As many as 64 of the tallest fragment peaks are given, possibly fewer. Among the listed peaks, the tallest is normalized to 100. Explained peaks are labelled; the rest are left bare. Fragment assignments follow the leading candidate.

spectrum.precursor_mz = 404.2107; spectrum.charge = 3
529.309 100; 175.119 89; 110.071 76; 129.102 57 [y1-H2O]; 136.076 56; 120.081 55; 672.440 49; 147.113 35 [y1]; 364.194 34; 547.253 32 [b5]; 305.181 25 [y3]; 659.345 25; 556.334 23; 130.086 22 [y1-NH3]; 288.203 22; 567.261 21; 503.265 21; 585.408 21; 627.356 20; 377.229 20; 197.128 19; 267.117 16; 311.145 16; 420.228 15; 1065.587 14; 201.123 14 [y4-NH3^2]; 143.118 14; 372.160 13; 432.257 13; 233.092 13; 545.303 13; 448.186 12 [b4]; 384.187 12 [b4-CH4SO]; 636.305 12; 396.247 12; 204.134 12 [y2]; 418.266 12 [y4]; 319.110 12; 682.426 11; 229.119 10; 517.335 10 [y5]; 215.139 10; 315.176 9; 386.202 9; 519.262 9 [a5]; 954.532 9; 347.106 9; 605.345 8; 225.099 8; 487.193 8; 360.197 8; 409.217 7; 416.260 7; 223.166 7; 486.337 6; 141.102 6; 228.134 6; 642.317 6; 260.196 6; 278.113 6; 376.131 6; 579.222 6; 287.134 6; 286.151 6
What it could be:
  KGDM[Oxidation]VM[Oxidation]VITGK (90%)
Mods: oxidation on M4 and oxidation on M6; Formula: C50H91N13O17S2; Error: +0.4 ppm; Share of listed intensity explained: 20%; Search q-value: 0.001

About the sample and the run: Proteolysis: trypsin. The mass spectrometer was Orbitrap Exploris 480.